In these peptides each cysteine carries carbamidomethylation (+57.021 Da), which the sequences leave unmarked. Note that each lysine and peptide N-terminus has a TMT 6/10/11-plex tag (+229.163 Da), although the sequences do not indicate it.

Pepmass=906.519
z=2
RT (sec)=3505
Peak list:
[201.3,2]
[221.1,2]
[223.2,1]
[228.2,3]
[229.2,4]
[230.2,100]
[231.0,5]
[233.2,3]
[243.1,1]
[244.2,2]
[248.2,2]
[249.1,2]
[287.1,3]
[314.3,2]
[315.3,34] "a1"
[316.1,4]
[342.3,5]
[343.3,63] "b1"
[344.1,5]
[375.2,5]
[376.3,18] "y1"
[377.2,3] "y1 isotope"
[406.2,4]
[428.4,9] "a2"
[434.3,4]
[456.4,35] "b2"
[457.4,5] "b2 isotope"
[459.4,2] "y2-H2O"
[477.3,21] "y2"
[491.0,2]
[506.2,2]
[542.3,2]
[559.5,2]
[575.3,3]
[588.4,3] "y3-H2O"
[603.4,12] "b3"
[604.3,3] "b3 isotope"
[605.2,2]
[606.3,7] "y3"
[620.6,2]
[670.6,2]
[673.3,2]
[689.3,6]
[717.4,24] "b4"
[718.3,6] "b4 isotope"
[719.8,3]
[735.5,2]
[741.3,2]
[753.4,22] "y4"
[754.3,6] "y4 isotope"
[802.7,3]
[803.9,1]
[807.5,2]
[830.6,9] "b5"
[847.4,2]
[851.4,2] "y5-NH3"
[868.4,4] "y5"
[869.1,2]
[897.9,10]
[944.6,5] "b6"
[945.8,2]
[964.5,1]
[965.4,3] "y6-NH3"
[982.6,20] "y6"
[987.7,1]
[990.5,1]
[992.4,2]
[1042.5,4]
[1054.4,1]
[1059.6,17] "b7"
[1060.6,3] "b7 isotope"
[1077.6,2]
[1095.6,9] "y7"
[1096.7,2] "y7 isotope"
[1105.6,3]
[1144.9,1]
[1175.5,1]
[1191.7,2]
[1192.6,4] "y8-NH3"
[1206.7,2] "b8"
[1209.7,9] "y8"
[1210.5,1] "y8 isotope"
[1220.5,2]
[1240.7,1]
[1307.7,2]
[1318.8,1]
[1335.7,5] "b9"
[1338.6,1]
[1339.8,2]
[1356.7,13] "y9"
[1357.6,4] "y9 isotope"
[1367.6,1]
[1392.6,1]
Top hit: IIFNLNDFETK [confident]
Molecular formula: C79[13C]8H136N16[15N]2O23
Theoretical neutral mass: 1811.0235 Da
Bond coverage: 10 of 10
Neutral mass: 1811.023 Da
Order taken from the database: none

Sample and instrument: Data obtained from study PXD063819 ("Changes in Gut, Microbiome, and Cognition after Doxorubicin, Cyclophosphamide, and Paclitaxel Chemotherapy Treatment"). Species of origin: Mus musculus. Proteins were digested with trypsin. Analysis was carried out on Orbitrap Eclipse. Fragments were measured at unit resolution, so match them within 0.5 m/z.